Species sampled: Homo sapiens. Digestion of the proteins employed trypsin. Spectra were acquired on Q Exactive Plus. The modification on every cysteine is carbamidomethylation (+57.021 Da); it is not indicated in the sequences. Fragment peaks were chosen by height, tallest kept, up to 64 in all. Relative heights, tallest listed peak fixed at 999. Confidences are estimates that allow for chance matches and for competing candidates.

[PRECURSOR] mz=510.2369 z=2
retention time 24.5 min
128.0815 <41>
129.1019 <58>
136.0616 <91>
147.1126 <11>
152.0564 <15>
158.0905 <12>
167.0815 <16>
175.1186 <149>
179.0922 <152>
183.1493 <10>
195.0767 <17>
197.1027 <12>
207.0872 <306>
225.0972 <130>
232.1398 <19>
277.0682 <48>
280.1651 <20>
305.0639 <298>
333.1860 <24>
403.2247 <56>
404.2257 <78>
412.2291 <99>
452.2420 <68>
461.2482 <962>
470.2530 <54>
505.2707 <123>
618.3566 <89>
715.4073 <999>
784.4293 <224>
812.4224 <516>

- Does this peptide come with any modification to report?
  Yes, it bears phosphorylation on S2.

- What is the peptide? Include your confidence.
  HS[Phospho]PLTASAR
Probability: 99%

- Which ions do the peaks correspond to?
  715.41  y(7)+
461.25  prec-H3PO4++
207.09  b(2)-H3PO4+
305.06  b(2)+
784.43  y(8)-H3PO4+
175.12  y(1)+
505.27  y(5)+
618.36  y(6)+
404.23  y(4)+
277.07  a(2)+
333.19  y(3)+
158.09  y(1)-NH3+

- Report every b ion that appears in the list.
  b2.

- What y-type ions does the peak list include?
  y1, y3, y4, y5, y6 and y7.

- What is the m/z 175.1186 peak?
  Ion: y(1)+. m/z: 175.1186. Corresponds to the last residue (R), charge 1+.

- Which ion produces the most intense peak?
  The ion at m/z 715.4073 is y(7)+, corresponding to the last 7 residues (PLTASAR), charge 1+.